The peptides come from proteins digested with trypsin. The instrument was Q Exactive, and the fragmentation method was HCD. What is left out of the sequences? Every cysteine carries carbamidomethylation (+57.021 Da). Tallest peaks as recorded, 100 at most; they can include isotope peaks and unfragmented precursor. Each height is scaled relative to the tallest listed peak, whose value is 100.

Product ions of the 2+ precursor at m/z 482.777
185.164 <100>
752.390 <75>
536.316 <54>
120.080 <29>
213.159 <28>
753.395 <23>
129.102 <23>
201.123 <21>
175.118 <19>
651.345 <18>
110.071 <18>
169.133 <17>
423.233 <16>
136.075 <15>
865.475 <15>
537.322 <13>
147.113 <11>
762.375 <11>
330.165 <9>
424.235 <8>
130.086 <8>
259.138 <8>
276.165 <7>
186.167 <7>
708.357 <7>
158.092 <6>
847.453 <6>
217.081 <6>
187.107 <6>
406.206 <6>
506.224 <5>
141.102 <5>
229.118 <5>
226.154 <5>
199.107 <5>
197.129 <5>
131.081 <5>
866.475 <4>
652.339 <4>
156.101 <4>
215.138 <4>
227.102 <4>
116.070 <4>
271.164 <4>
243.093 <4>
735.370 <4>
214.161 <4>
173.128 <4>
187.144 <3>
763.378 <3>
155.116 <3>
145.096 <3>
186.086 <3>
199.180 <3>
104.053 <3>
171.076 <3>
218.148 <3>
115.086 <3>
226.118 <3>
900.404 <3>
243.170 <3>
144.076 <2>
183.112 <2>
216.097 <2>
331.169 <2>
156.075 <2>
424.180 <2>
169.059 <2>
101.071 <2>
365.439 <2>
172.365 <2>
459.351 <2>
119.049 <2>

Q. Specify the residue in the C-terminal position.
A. R, that is, arginine.

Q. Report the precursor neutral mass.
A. It is 963.539 Da, since (m/z − 1.00728) × 2 gives that value.

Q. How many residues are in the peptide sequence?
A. It contains 8 residues.

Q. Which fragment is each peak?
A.
m/z 120.080: F immonium
m/z 158.092: y1-NH3
m/z 175.118: y1
m/z 185.164: a2
m/z 186.167: a2 iso1
m/z 187.144: LT-CO internal
m/z 197.129: LT-H2O internal
m/z 201.123: DL-CO internal
m/z 213.159: b2
m/z 214.161: b2 iso1
m/z 215.138: LT internal
m/z 217.081: TD internal
m/z 229.118: DL internal
m/z 259.138: y2-NH3
m/z 276.165: y2
m/z 330.165: LTD internal
m/z 331.169: LTD internal iso1
m/z 406.206: y3-NH3
m/z 423.233: y3
m/z 424.235: y3 iso1
m/z 536.316: y4
m/z 537.322: y4 iso1
m/z 651.345: y5
m/z 735.370: y6-NH3
m/z 752.390: y6
m/z 753.395: y6 iso1
m/z 865.475: y7
m/z 866.475: y7 iso1

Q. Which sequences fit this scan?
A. VLTDLFTR
Confidence in the match: 99%